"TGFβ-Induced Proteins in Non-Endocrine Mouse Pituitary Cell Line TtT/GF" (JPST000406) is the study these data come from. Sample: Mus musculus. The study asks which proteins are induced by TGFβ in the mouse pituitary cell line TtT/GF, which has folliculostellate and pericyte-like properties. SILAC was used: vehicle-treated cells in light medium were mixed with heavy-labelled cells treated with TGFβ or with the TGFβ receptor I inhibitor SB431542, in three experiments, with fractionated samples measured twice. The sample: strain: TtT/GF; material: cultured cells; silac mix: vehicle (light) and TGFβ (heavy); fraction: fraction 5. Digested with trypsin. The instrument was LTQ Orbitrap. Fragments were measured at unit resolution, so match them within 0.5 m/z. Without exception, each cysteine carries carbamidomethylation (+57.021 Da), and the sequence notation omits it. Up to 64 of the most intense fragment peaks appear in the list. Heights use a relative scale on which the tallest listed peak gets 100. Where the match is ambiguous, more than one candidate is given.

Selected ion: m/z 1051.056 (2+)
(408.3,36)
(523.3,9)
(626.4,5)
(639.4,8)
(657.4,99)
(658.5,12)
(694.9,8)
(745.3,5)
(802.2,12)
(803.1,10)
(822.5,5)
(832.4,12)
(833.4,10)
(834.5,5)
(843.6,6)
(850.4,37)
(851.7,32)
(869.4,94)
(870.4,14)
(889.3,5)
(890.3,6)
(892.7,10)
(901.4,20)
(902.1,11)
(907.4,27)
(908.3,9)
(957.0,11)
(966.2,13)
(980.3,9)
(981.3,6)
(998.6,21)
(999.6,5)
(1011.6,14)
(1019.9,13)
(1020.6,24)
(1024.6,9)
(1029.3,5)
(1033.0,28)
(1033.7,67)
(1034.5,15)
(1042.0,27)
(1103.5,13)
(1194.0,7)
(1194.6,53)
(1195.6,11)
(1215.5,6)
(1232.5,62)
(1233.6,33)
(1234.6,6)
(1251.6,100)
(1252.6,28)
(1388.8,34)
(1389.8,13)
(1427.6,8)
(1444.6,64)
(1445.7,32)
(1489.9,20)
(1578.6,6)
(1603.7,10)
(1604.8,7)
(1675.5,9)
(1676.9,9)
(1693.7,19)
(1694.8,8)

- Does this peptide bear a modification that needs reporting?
  Yes. Mods: a heavy SILAC label on K15 and a heavy SILAC label on R19.

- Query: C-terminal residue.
  It is arginine (R).

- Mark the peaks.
  408.3 -> y3, 523.3 -> y4, 657.4 -> y5, 869.4 -> y7, 998.6 -> y8, 1194.6 -> y10, 1251.6 -> y11, 626.4 -> y11++, 1388.8 -> y12, 694.9 -> y12++, 1489.9 -> y13, 745.3 -> y13++, 1603.7 -> y14, 901.4 -> y16++, 966.2 -> y17++, 850.4 -> b8, 907.4 -> b9, 1103.5 -> b11, 1232.5 -> b12, 1444.6 -> b14, 1578.6 -> b15, 1693.7 -> b16, 639.4 -> y5-H2O, 957.0 -> y17-H2O++, 832.4 -> b8-H2O, 889.3 -> b9-H2O, 890.3 -> b9-NH3, 1215.5 -> b12-NH3, 1427.6 -> b14-NH3, 1676.9 -> b16-NH3, 822.5 -> a8, 1042.0 -> precursor-H2O++, 658.5 -> y5 iso1, 870.4 -> y7 iso1, 908.3 -> b9 iso1, 999.6 -> y8 iso1, 1195.6 -> y10 iso1, 1233.6 -> b12 iso1, 1252.6 -> y11 iso1, 1389.8 -> y12 iso1, 1445.7 -> b14 iso1, 1604.8 -> y14 iso1, 1694.8 -> b16 iso1

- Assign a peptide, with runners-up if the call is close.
  LGEVVNTHGPVEPDK[Label:13C(6)]DNIR[Label:13C(6)] (confident, 99%)

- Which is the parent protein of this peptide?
  Glycylpeptide N-tetradecanoyltransferase 1 (Nmt1, O70310), residues 128 to 146.

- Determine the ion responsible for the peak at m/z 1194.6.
  What appears at m/z 1194.6 is y10, namely the last 10 residues (PVEPDKDNIR), charge 1+.